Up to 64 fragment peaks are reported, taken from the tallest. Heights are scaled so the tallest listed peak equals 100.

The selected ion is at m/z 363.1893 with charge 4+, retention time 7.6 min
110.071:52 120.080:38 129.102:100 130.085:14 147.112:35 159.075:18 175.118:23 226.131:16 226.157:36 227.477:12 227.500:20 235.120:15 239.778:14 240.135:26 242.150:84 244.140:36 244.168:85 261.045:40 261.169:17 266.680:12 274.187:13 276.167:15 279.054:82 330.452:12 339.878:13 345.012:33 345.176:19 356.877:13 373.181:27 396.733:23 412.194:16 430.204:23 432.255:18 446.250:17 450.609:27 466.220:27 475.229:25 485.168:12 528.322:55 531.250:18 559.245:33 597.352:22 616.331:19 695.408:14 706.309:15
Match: RSEGEFKDEKPK (confidence 99%)
PTMs: none
Elemental formula: C62H100N18O22
Precursor mass error: +1.5 ppm
Intensity explained: 49%
Bond coverage: 9 of 11
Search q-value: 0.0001
Protein's organism: Bos taurus
Neutral mass: 1448.728 Da
Assigned peaks:
110.071 52 n/a
120.080 38 immonium F
129.102 100 y1-18
130.085 14 y1-17
147.112 35 y1
159.075 18 n/a
175.118 23 n/a
226.131 16 b2-18
226.157 36 n/a
227.477 12 n/a
227.500 20 n/a
235.120 15 n/a
239.778 14 n/a
240.135 26 n/a
242.150 84 y4-18^2+
244.140 36 b2
244.168 85 y2
261.045 40 n/a
261.169 17 n/a
266.680 12 n/a
274.187 13 n/a
276.167 15 n/a
279.054 82 n/a
330.452 12 n/a
339.878 13 n/a
345.012 33 n/a
345.176 19 n/a
356.877 13 n/a
373.181 27 b3
396.733 23 n/a
412.194 16 b4-18
430.204 23 b4
432.255 18 n/a
446.250 17 y7^2+
450.609 27 n/a
466.220 27 b8-18^2+
475.229 25 b8^2+
485.168 12 n/a
528.322 55 n/a
531.250 18 a5
559.245 33 b5
597.352 22 n/a
616.331 19 y5
695.408 14 n/a
706.309 15 b6

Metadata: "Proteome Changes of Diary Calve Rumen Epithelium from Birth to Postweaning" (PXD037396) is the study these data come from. Sample origin: Bos taurus. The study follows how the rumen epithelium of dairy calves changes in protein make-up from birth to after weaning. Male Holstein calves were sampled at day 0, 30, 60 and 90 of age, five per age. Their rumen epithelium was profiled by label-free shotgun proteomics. Sample details: strain: Holstein; material: rumen epithelium. Enzyme used for proteolysis: trypsin. Acquired on Q Exactive HF with HCD.